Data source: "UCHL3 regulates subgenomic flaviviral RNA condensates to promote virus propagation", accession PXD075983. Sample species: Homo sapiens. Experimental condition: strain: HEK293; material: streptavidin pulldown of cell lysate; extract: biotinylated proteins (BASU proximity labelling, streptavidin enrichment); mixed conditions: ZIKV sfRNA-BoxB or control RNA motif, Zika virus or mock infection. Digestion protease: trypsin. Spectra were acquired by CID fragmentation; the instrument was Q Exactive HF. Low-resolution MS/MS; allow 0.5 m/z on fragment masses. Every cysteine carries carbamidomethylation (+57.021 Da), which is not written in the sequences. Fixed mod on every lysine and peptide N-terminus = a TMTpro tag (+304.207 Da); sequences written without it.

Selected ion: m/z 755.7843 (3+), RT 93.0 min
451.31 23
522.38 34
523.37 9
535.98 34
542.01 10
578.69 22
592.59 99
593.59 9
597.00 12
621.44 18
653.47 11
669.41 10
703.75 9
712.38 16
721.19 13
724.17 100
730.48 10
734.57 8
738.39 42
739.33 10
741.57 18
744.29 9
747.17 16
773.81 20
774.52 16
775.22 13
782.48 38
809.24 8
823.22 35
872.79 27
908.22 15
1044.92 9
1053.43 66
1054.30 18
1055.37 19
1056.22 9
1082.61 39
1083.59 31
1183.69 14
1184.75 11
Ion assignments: 451.31 y1, 522.38 y2, 621.44 y3, 1082.61 y7, 542.01 y7++, 535.98 b4++, 1183.69 b5, 592.59 b5++, 741.57 b8++, 823.22 b9++, 872.79 b10++, 908.22 b11++, 523.37 y2 iso1, 1083.59 y7 iso1, 1184.75 b5 iso1
ID: KEGFIPSNYVAK (99%)
Formula: C87[13C]21H172N18[15N]6O27; Calculated mass: 2264.3350 Da; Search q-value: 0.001; Source protein: Tyrosine-protein kinase Lyn (LYN, P07948); Location: 109-120; Neutral mass: 2264.331 Da